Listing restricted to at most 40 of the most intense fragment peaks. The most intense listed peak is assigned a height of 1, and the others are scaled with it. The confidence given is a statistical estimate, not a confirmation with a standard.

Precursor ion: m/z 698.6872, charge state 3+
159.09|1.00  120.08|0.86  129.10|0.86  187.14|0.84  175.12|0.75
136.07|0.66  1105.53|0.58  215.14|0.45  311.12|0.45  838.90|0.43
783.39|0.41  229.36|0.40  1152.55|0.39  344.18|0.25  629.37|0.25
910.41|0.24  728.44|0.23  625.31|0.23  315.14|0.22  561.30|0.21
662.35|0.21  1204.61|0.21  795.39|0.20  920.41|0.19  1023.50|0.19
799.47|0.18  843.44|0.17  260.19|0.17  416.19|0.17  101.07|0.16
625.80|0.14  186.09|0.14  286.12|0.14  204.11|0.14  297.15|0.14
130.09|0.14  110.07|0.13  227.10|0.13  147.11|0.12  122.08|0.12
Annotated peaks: 175.12 y1 +R, 561.30 y5, 662.35 y6 +T, 920.41 y8 +EE, 1105.53 y10 +GK, 1204.61 y11 +V, 783.39 y14(2+) +FDV, 215.14 b2 +IT, 838.90 y15-NH3(2+), 843.44 b15-H2O(2+), 187.14 a2, 315.14 int WQ, 416.19 int TWQ, 101.07 Imm-Q, 120.08 Imm-F, 159.09 Imm-W
Ranking: {"ITWQFDVVGKEETGITDR": "strong"}
Chemical formula: C93H144N24O31
Share of listed intensity explained: 53%
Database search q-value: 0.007
From protein: Heme transport protein HutA (VC_A0576, Q9KM13)
Position in protein: 296-313
Precursor neutral mass: 2093.040 Da
Stretches of unproven order: I1-T2, W3-Q4, F5-V7, G9-K10, G14-D17

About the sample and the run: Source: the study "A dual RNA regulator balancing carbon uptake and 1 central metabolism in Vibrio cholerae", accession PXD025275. Taxonomy: Vibrio cholerae O1 biovar El Tor str. N16961. Sample conditions: material: cell lysate immunoprecipitate; genotype: wild type with empty vector control; treatment: anti-FLAG pull-down; medium: LB; time: mid-log phase. Protein digestion was performed with trypsin. The fragmentation method was HCD, and the measurements were made on Q Exactive Plus.